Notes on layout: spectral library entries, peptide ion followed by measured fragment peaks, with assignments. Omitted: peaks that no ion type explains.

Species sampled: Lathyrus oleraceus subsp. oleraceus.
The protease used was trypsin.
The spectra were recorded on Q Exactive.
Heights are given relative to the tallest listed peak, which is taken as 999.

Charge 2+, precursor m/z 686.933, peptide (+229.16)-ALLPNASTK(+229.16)
230.170 999 whole tag
273.212 300 a1
283.140 46 int(PNA)
301.207 645 b1
376.276 202 y1
386.296 209 a2
414.291 760 b2
459.313 30 y2-H2O
477.324 125 y2
499.379 92 a3
527.375 299 b3
564.355 126 y3
635.393 85 y4
732.411 44 y5-NH3
749.437 67 y5
846.489 645 y6
1372.848 195 parent
P(correct): 99%